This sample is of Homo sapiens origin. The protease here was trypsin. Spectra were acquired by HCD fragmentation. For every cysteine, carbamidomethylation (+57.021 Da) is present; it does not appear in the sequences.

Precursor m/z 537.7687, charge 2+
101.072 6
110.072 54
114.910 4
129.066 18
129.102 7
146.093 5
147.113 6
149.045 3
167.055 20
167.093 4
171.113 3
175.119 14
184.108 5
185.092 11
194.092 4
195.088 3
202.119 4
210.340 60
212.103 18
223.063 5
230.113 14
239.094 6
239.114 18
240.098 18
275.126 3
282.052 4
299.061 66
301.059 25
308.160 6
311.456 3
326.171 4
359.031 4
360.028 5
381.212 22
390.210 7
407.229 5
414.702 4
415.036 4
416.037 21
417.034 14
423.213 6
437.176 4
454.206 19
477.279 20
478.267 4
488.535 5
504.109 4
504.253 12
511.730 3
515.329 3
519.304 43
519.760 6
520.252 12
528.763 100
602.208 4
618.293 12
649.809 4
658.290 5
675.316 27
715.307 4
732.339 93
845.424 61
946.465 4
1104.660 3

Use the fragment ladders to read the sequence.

The precursor m/z of 537.7687 at charge 2+ translates to a neutral mass of 1073.523 Da.

y series read C-terminus first; origin at water plus a proton (19.018):
y1 175.119: +156.101 = R
y3 390.210: +215.091 = a gap consistent with N + T, or Q + S
y4 504.253: +114.043 = N
y5 618.293: +114.040 = N
y6 675.316: +57.023 = G
y7 732.339: +57.023 = G
y8 845.424: +113.085 = L/I
y9 946.465: +101.041 = T
Subtract the last y ion from the whole peptide (MH+): 128.07 = Q

From these steps alone: QTLGGNN[gap 215.091]R. L stands for leucine or isoleucine, which have the same mass.

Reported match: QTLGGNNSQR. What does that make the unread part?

SQ weighs 215.091, for the gap of 215.091.
Total: 1073.521 Da calculated, 1073.523 Da from the precursor.

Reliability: 99%
Annotation: [(101.072, "a1"), (171.113, "internal LG"), (175.119, "y1"), (202.119, "a2"), (212.103, "b2-H2O"), (230.113, "b2"), (326.171, "b3-NH3"), (390.210, "y3"), (414.702, "y8-NH3 2+"), (423.213, "y8 2+"), (504.253, "y4"), (528.763, "precursor-H2O 2+"), (618.293, "y5"), (658.290, "y6-NH3"), (675.316, "y6"), (715.307, "y7-NH3"), (732.339, "y7"), (845.424, "y8"), (946.465, "y9")]